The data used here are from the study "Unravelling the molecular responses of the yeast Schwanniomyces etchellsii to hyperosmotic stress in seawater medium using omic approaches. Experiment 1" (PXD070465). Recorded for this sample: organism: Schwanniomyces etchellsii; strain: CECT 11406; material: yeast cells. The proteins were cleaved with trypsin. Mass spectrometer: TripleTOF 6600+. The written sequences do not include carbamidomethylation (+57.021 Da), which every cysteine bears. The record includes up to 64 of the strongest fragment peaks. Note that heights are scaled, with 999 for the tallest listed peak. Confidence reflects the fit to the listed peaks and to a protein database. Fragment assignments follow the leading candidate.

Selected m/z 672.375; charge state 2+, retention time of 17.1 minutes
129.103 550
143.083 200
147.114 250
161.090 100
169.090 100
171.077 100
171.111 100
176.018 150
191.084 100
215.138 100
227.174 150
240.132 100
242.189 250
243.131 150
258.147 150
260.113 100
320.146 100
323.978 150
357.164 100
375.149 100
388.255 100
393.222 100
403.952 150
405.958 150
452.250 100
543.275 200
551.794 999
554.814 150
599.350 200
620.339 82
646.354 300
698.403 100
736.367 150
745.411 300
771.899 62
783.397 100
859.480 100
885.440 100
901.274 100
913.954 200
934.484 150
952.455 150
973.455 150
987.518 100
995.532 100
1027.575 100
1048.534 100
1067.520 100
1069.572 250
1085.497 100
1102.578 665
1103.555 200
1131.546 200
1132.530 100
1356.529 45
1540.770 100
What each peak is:
147.114 → y1 +K
388.255 → y3 +LQ
745.411 → y6 +VEE
987.518 → y8 +EL
1102.578 → y9 +D
551.794 → y9++
242.189 → b2 +IK
599.350 → b5 +DEL
698.403 → b6 +V
1069.572 → b9 +EEL
129.103 → y1-H2O
258.147 → y2-NH3
543.275 → y9-NH3++
Proposed sequence: IKDELVEELQK
Assignment confidence: near certain
Mods: none | Bonds covered: 7 of 10 | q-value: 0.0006 | Measured neutral mass: 1342.735 Da | Order not shown by the fragments: I1-K2, E4-L5